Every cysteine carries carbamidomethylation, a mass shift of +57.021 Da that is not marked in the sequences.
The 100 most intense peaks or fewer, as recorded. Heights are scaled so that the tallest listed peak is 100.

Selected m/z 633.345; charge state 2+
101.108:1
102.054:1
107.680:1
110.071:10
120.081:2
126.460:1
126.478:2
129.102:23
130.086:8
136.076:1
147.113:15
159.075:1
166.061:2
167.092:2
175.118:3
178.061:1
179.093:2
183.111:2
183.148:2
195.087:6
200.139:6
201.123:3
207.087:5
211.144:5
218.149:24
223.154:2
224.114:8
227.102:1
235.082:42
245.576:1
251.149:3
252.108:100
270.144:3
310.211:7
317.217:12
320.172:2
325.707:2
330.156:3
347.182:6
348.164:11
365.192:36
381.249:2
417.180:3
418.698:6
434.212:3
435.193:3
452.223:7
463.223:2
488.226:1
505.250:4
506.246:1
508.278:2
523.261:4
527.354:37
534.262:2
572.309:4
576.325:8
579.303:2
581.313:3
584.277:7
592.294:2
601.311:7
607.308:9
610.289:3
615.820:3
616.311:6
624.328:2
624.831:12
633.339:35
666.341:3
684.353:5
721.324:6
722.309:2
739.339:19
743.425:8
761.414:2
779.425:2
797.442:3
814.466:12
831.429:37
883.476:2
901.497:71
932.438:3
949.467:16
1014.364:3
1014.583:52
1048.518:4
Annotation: 147.113 [y1 +K]; 218.149 [y2 +A]; 317.217 [y3 +V]; 527.354 [y5 +PL]; 743.425 [y7 +SE]; 814.466 [y8 +A]; 901.497 [y9 +S]; 1014.583 [y10 +L]; 576.325 [y11++ +H]; 252.108 [b2 +NH]; 365.192 [b3 +L]; 452.223 [b4 +S]; 523.261 [b5 +A]; 610.289 [b6 +S]; 739.339 [b7 +E]; 418.698 [b8++ +P]; 949.467 [b9 +L]; 129.102 [y1-H2O]; 130.086 [y1-NH3]; 200.139 [y2-H2O]; 201.123 [y2-NH3]; 797.442 [y8-NH3]; 883.476 [y9-H2O]; 235.082 [b2-NH3]; 347.182 [b3-H2O]; 348.164 [b3-NH3]; 434.212 [b4-H2O]; 435.193 [b4-NH3]; 505.250 [b5-H2O]; 721.324 [b7-H2O]; 722.309 [b7-NH3]; 932.438 [b9-NH3]; 224.114 [a2]; 624.831 [prec-NH3++]; 159.075 [int. SA]; 183.148 [int. PL-CO]; 211.144 [int. PL]; 223.154 [int. HL-CO]; 227.102 [int. EP]; 251.149 [int. HL]; 310.211 [int. PLV]; 381.249 [int. PLVA]; 101.108 [K immonium]; 102.054 [E immonium]; 110.071 [H immonium]
Match: NHLSASEPLVAK [0.99]
Mods: none
Molecular formula: C55H92N16O18
Bond coverage: 11 of 11
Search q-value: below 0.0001
Source protein: LAA1-like C-terminal TPR repeats domain-containing protein (SMACR_01948, A0A8S8ZKV3)
Protein positions: 1882-1893
Measured neutral mass: 1264.675 Da
Residues whose order the peaks leave open: none

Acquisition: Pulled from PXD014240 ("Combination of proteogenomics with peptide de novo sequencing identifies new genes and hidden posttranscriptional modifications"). Material from Sordaria macrospora was analysed. Sample details: strain: R19027 (wild type); genotype: wild type; genome: PRJNA391581; material: mycelium; time: 7 days; medium: BMM liquid medium; method: trypsin digestion, pH 8. Peptides were generated by digestion with trypsin.